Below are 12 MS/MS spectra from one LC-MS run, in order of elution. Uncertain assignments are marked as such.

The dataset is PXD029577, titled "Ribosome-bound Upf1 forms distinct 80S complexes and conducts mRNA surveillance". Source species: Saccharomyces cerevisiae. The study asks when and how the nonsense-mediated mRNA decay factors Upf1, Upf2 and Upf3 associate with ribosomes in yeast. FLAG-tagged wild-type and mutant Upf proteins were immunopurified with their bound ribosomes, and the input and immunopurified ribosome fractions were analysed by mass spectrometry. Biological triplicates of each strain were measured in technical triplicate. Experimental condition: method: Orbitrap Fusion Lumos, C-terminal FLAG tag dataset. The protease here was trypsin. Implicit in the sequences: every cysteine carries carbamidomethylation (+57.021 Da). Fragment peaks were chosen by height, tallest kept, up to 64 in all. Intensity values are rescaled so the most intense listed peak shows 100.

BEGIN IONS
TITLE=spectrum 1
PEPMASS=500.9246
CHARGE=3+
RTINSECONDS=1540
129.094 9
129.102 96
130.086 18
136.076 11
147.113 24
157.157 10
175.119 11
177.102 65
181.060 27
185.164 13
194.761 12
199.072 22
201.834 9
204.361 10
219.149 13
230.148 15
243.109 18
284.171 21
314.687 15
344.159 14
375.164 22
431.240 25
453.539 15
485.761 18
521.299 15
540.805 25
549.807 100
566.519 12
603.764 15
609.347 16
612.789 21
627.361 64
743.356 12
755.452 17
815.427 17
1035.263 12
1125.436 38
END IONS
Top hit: (pyro)-QSGFGGQTKPVFHK (99%)
Fragment annotation:
* 549.807 = y10^2+
* 129.102 = y1-H2O
* 627.361 = y5
* 181.060 = b2-H2O
* 431.240 = y3
* 540.805 = y10-H2O^2+
* 147.113 = y1
* 199.072 = b2
* 284.171 = y2
* 130.086 = y1-NH3
* 243.109 = internal GGQ
* 755.452 = y6
* 230.148 = internal TK
* 521.299 = y9^2+
* 344.159 = internal GGQT

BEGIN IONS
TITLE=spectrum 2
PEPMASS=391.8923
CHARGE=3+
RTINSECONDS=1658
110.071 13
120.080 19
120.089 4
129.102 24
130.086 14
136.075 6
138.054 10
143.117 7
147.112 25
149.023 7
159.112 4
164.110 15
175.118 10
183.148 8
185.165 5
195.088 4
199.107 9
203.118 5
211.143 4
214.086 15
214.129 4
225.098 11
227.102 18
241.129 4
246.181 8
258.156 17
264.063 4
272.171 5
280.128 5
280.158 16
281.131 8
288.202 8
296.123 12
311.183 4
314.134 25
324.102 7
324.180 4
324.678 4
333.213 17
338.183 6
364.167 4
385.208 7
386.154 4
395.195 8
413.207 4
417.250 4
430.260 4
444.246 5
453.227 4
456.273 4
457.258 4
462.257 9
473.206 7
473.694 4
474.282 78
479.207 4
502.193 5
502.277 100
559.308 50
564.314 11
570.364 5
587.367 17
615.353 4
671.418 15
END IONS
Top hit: RTPFIPESVK (99%)
Fragment annotation:
* 502.277 = b4
* 474.282 = a4
* 559.308 = y5
* 147.112 = y1
* 314.134 = internal PES
* 129.102 = y1-H2O
* 120.080 = immonium F
* 333.213 = y3
* 258.156 = b2
* 280.158 = y5^2+
* 130.086 = y1-NH3
* 296.123 = internal PES-H2O
* 462.257 = y4
* 246.181 = y2
* 338.183 = b3-NH3
* 444.246 = y4-H2O
* 241.129 = b2-NH3

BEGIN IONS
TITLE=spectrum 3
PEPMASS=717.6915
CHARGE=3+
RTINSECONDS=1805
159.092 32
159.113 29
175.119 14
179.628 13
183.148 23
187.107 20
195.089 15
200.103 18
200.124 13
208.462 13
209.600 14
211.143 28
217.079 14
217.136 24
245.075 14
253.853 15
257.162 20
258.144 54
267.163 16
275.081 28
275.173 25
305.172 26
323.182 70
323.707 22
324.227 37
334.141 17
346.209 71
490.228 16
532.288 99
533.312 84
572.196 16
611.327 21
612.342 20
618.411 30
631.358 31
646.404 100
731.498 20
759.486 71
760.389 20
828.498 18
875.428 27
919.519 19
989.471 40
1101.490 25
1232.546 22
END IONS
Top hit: KGHPIIICNENDEVWAQK (99%)
Fragment annotation:
* 646.404 = b6
* 532.288 = y4
* 759.486 = b7
* 346.209 = y3
* 323.182 = b3
* 258.144 = y2-NH3
* 989.471 = y8
* 324.227 = internal PII
* 159.092 = immonium W
* 631.358 = y5
* 618.411 = a6
* 275.081 = internal CN
* 211.143 = internal PI
* 875.428 = y7
* 305.172 = b3-H2O
* 1101.490 = y9-NH3
* 275.173 = y2
* 183.148 = internal PI-CO
* 323.707 = b6^2+
* 1232.546 = y10
* 257.162 = y2-H2O
* 731.498 = a7
* 919.519 = b8
* 200.103 = internal AQ
* 267.163 = b5^2+
* 195.089 = internal GH
* 245.075 = internal DE

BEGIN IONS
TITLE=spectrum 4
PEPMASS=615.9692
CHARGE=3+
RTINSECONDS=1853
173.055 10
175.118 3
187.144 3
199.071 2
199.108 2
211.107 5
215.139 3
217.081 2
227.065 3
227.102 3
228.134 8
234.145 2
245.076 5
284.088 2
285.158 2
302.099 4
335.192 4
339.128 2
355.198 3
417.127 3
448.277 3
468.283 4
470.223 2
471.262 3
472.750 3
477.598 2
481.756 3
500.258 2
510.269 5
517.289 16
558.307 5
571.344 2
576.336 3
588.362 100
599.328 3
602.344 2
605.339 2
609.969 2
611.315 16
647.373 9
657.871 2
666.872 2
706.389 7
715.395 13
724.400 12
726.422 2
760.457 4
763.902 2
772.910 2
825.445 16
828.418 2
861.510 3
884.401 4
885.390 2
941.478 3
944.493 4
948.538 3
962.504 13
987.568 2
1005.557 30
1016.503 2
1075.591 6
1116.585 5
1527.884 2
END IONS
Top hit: GDEDPEKLHTLTTSFR (99%)
Fragment annotation:
* 825.445 = y7
* 611.315 = y5
* 715.395 = y12^2+
* 962.504 = y8
* 724.400 = y6
* 173.055 = b2
* 706.389 = y6-H2O
* 1075.591 = y9
* 510.269 = y4
* 302.099 = b3
* 884.401 = b8
* 944.493 = y8-H2O
* 468.283 = internal PEKL
* 481.756 = y8^2+
* 355.198 = internal PEK
* 175.118 = y1
* 472.750 = y8-H2O^2+
* 417.127 = b4
* 772.910 = y13^2+
* 828.418 = y14-H2O^2+
* 605.339 = internal PEKLH
* 284.088 = b3-H2O
* 602.344 = y10^2+
* 763.902 = y13-H2O^2+
* 666.872 = y11^2+
* 657.871 = y11-H2O^2+
* 470.223 = internal DPEK
* 609.969 = precursor-H2O^3+

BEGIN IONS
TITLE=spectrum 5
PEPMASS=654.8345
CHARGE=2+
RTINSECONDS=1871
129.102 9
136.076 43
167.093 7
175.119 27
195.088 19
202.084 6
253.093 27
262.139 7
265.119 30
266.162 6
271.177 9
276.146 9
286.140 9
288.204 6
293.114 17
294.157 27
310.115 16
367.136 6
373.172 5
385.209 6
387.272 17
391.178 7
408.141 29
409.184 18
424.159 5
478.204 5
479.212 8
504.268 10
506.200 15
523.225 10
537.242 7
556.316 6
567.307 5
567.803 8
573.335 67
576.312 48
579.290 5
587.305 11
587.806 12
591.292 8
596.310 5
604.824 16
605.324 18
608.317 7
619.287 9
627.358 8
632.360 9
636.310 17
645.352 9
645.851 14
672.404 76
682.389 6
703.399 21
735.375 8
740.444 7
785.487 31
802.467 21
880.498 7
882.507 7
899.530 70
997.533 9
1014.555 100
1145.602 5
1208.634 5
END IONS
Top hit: YEDVVAKLEDK (99%)
Fragment annotation:
* 136.076 = immonium Y
* 265.119 = a2
* 408.141 = b3
* 802.467 = y7
* 703.399 = y6
* 293.114 = b2
* 504.268 = y4
* 129.102 = y1-H2O
* 632.360 = y5
* 391.178 = y3
* 262.139 = y2
* 373.172 = y3-H2O
* 1145.602 = y10

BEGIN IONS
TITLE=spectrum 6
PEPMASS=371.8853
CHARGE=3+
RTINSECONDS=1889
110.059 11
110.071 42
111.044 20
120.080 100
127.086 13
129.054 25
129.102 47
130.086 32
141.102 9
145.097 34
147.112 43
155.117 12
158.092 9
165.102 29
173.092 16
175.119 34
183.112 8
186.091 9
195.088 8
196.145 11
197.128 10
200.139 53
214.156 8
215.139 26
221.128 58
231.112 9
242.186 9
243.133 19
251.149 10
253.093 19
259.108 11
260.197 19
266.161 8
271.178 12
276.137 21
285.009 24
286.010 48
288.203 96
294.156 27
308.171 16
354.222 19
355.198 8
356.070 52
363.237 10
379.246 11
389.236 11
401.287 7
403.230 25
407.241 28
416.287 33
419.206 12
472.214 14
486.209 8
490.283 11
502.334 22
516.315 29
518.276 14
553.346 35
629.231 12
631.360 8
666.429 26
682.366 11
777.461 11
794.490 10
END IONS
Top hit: ATFQIHGVLK (99%)
Fragment annotation:
* 120.080 = immonium F
* 129.102 = y1-H2O
* 147.112 = y1
* 110.071 = immonium H
* 553.346 = y5
* 145.097 = a2
* 416.287 = y4
* 130.086 = y1-NH3
* 407.241 = internal IHGV
* 294.156 = internal HGV
* 666.429 = y6
* 260.197 = y2
* 173.092 = b2
* 308.171 = internal IHG
* 389.236 = y7-NH3^2+
* 777.461 = y7-NH3
* 794.490 = y7
* 242.186 = y2-H2O

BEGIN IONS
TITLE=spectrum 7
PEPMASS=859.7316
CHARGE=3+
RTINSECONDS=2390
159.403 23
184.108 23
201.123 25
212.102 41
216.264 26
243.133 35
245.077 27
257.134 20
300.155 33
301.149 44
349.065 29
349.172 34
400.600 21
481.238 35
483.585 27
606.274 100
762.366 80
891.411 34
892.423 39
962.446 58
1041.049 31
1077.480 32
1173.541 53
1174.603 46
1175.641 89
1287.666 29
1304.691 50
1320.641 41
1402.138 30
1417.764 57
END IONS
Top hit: VKLDLFADEEDEPNAEGVGEASDK (90%)
Fragment annotation:
* 606.274 = y6
* 762.366 = y8
* 962.446 = y10
* 1173.541 = y12
* 891.411 = y9
* 349.172 = y3

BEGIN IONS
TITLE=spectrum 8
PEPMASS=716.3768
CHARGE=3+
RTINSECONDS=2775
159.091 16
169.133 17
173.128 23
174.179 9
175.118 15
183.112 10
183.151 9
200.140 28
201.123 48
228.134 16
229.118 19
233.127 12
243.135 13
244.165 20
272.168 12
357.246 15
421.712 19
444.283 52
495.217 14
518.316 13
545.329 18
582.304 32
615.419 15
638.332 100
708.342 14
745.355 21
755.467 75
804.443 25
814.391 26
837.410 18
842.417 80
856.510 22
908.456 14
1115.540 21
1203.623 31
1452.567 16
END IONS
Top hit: ISLEDANALSNYTPITPSIK (90%)
Fragment annotation:
* 755.467 = y7
* 444.283 = y4
* 201.123 = b2
* 1203.623 = y11-NH3
* 814.391 = b8
* 173.128 = a2
* 856.510 = y8
* 545.329 = y5
* 908.456 = y17-H2O^2+
* 183.112 = b2-H2O

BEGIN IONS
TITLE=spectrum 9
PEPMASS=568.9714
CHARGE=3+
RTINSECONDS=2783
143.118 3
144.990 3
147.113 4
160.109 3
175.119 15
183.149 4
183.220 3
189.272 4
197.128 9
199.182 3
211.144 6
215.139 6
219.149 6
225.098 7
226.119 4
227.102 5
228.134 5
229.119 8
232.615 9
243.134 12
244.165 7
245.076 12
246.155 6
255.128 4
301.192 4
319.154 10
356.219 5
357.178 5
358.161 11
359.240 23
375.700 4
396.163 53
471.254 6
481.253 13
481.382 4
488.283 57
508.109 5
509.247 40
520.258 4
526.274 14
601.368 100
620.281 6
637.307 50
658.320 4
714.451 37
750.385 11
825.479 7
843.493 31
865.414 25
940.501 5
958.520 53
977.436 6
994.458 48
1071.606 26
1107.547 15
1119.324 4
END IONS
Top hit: TQKEIFDQNNKALR (90%)
Fragment annotation:
* 601.368 = y5
* 958.520 = y8
* 843.493 = y7
* 359.240 = y3
* 175.119 = y1
* 940.501 = y8-H2O
* 301.192 = y5^2+

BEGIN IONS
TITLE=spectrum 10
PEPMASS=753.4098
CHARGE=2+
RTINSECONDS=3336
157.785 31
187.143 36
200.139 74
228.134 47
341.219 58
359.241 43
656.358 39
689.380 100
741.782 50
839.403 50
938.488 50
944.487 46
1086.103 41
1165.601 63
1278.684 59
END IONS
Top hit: NLLLNVLCNSAFK (90%)
Fragment annotation:
* 200.139 = a2
* 1165.601 = y10
* 1278.684 = y11
* 341.219 = b3
* 938.488 = y8
* 839.403 = y7
* 228.134 = b2

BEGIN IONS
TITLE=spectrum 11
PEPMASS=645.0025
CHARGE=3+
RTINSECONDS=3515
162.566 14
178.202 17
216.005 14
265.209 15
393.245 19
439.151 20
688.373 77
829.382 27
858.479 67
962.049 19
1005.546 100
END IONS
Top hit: AANDLACLVFGISQNAIR (60%); or none of these (40%)
Fragment annotation:
* 1005.546 = y9
* 688.373 = y6
* 858.479 = y8
* 829.382 = b8

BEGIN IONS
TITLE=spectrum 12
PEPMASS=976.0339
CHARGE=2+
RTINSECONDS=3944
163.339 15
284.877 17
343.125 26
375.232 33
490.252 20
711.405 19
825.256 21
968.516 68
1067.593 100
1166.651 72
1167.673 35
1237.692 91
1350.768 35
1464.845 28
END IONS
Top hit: IATNSNLAVVFFAIDSLR (90%)
Fragment annotation:
* 1067.593 = y9
* 1237.692 = y11
* 1166.651 = y10
* 968.516 = y8
* 1350.768 = y12
* 375.232 = y3